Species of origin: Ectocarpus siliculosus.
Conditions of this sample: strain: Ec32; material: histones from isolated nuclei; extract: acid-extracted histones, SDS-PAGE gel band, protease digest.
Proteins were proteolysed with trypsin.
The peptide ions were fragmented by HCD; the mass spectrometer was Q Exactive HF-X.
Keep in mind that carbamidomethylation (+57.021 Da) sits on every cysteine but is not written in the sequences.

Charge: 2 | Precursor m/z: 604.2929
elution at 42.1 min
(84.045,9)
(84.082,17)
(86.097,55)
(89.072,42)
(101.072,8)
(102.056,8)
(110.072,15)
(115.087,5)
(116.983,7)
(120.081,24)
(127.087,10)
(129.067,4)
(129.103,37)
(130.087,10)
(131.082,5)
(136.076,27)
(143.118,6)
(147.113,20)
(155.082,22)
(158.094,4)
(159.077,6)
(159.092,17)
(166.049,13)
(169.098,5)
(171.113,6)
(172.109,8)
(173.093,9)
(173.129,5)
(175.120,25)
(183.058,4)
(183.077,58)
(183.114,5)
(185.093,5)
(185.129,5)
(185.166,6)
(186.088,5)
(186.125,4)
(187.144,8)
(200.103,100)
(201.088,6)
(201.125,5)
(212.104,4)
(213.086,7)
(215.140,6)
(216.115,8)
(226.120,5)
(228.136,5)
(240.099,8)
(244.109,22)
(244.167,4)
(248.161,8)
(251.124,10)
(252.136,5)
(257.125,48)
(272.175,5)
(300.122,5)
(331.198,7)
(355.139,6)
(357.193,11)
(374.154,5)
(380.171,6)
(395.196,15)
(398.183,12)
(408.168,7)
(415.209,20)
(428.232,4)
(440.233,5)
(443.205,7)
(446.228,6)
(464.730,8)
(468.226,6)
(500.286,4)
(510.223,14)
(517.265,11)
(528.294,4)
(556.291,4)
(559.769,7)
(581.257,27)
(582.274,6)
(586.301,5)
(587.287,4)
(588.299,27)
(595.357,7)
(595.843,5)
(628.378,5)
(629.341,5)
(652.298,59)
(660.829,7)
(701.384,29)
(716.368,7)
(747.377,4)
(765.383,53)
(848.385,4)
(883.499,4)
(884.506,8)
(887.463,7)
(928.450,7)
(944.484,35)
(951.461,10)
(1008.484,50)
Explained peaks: 84.045 (imm. Q-NH3), 84.082 (imm. K-NH3), 86.097 (imm. L/I), 101.072 (imm. Q), 129.103 (y(1)-H2O), 130.087 (y(1)-NH3), 147.113 (y(1)), 158.094 (int. QG-CO), 159.092 (imm. W), 172.109 (a(2)), 183.077 (b(2)-NH3), 185.129 (int. LA), 186.088 (int. QG), 200.103 (b(2)), 216.115 (int. GW-CO), 240.099 (b(3)-NH3), 244.109 (int. GW), 248.161 (y(2)), 257.125 (b(3)), 331.198 (y(3)-CH4SO), 357.193 (int. GWL), 395.196 (y(3)), 415.209 (a(4)), 428.232 (int. GWLA), 443.205 (b(4)), 446.228 (y(4)-CH4SO), 510.223 (y(4)), 517.265 (y(5)-CH4SO), 528.294 (a(5)), 556.291 (b(5)), 559.769 (y(10)-H2O^2), 581.257 (y(5)), 588.299 (y(6)-CH4SO), 652.298 (y(6)), 701.384 (y(7)-CH4SO), 747.377 (y(7)-H2O), 765.383 (y(7)), 887.463 (y(8)-CH4SO), 944.484 (y(9)-CH4SO), 951.461 (y(8)), 1008.484 (y(9))
Suggested sequence: AQGWLAADM(ox)TK
Certainty: secure, 99%
Not ruled out: -
Modifications: oxidation on M9 | Precursor mass error: +0.8 ppm | Protein's organism: Ectocarpus siliculosus